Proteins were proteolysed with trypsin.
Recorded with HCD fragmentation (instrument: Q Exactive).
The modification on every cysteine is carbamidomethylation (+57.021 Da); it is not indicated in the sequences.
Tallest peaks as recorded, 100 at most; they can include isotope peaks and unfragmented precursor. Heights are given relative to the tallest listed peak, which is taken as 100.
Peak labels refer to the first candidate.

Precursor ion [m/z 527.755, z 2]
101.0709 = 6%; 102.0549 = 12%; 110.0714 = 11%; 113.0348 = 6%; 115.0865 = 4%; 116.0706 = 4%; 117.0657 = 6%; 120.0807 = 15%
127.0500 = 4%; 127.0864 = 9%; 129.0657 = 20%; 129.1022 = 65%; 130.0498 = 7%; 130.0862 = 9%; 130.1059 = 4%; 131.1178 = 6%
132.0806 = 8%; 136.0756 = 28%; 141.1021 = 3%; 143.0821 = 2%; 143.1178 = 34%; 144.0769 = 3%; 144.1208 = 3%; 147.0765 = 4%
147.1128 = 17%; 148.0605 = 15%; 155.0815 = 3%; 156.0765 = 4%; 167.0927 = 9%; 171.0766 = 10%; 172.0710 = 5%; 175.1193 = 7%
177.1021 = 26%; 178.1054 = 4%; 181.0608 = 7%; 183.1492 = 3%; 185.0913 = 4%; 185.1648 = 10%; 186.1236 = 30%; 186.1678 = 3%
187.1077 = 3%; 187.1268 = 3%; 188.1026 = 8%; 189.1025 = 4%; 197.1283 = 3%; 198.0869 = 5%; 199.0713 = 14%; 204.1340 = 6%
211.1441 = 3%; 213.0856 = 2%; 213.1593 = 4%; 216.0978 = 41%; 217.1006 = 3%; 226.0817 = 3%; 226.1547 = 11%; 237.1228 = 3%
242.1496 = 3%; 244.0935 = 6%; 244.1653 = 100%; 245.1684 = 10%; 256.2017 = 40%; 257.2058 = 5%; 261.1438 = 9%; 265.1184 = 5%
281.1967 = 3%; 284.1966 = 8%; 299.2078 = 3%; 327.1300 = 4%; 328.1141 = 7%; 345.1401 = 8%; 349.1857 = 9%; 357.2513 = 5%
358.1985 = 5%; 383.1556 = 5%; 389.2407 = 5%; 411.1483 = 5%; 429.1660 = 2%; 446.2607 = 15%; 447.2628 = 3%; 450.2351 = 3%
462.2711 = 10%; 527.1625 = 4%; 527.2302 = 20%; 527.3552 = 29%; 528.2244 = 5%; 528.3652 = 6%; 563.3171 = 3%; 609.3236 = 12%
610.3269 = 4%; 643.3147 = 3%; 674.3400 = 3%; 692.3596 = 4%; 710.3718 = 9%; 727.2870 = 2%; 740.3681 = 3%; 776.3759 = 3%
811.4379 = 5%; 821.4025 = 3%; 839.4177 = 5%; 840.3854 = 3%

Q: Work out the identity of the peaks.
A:
m/z 148.0605: y1 +E
m/z 261.1438: y2 +L
m/z 389.2407: y3 +K
m/z 446.2607: y4 +G
m/z 609.3236: y5 +Y
m/z 710.3718: y6 +T
m/z 839.4177: y7 +E
m/z 216.0978: b2 +TN
m/z 345.1401: b3 +E
m/z 130.0498: y1-H2O
m/z 692.3596: y6-H2O
m/z 821.4025: y7-H2O
m/z 198.0869: b2-H2O
m/z 199.0713: b2-NH3
m/z 327.1300: b3-H2O
m/z 328.1141: b3-NH3
m/z 429.1660: b4-NH3
m/z 188.1026: a2
m/z 299.2078: GKL internal
m/z 349.1857: YGK internal
m/z 450.2351: TYGK internal
m/z 462.2711: YGKL internal
m/z 102.0549: imm. E
m/z 136.0756: imm. Y
m/z 217.1006: b2 isotope
m/z 447.2628: y4 isotope
m/z 610.3269: y5 isotope

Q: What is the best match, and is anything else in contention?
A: TNETYGKLE - 99%

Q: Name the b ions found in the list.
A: b2 and b3.